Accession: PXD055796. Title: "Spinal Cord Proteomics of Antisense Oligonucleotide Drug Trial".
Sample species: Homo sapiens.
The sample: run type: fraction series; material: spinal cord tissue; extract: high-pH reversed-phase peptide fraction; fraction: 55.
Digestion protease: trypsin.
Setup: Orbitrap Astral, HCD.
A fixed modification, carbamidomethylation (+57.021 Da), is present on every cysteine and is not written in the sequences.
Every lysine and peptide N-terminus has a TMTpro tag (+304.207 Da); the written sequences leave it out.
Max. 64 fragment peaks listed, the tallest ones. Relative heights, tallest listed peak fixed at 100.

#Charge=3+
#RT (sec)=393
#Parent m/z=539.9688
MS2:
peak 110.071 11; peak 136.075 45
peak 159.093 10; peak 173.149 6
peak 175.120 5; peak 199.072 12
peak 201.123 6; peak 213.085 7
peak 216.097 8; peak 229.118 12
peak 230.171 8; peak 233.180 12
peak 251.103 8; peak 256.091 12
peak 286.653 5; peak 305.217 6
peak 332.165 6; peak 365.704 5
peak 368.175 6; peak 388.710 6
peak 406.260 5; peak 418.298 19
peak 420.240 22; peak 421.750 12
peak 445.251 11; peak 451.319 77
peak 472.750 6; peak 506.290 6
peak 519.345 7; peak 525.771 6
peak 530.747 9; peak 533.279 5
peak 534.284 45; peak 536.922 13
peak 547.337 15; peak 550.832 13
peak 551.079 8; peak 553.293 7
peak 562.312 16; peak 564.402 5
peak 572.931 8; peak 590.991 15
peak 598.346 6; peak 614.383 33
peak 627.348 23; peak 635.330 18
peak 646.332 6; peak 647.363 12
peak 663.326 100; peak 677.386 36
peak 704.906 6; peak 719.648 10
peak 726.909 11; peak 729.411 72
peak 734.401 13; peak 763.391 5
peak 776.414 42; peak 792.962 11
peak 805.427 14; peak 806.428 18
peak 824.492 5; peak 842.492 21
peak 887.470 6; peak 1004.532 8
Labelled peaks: 451.319 = y1 +K; 614.383 = y2 +Y; 729.411 = y3 +D; 842.492 = y4 +L; 421.750 = y4++; 420.240 = b1 +D; 534.284 = b2 +N; 663.326 = b3 +E; 776.414 = b4 +I; 506.290 = a2; 635.330 = a3; 201.123 = int(LD-CO); 229.118 = int(LD); 136.075 = immonium Y
First choice: DNEILDYK (prob. 0.99)
Elemental formula: C60[13C]14H118N12[15N]4O23
Theoretical neutral mass: 1616.8907 Da
Mass error: -3.8 ppm
Cleavages seen: 7 of 7
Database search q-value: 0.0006
Source protein: Actin-binding LIM protein 1 (ABLIM1, O14639)
Protein positions: 377-384
Species: Homo sapiens
Precursor neutral mass: 1616.885 Da
Stretches of unproven order: none